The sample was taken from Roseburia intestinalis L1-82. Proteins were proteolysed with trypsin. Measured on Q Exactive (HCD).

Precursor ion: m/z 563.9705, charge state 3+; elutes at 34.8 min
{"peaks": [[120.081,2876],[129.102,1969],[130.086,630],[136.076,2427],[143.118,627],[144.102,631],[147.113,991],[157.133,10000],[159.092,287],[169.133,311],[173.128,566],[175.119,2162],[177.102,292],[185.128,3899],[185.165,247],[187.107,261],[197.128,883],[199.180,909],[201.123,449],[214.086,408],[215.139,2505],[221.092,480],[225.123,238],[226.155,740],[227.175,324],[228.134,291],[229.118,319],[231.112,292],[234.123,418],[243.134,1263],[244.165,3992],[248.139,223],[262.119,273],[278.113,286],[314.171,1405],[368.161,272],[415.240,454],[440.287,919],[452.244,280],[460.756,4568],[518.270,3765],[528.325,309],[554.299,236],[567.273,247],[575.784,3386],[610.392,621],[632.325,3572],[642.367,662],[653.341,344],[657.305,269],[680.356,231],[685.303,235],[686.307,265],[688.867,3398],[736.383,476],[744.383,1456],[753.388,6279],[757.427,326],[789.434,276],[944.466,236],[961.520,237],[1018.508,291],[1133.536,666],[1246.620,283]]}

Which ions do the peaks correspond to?
120.081 imm(F), 157.133 a2, 175.119 y1, 185.128 b2, 197.128 LT-H2O internal, 199.180 II-CO internal, 201.123 ID-CO internal, 215.139 LT internal, 225.123 IE-H2O internal, 227.175 II internal, 228.134 NL internal, 229.118 ID internal, 234.123 NF-CO internal, 243.134 IE internal, 262.119 NF internal, 314.171 b3, 415.240 y3-NH3, 452.244 y7-NH3²⁺, 460.756 y7²⁺, 518.270 y8²⁺, 528.325 y4-NH3, 567.273 y9-NH3²⁺, 575.784 y9²⁺, 632.325 y10²⁺, 642.367 y5-NH3, 680.356 y11-NH3²⁺, 688.867 y11²⁺, 744.383 y12-H2O²⁺, 753.388 y12²⁺, 789.434 y6-NH3, 1018.508 y8-NH3, 1133.536 y9-NH3, 1246.620 y10-NH3

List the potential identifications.
1. AIEIIDDNFNLTRR (almost certain)
Likely interfering peptide: YGFM[Oxidation]GIPVPK (2+), giving 147.113 y1, 221.092 b2, 244.165 y2, 368.161 b3, 440.287 y4, 610.392 y6, 685.303 b6, 757.427 y7, 961.520 y9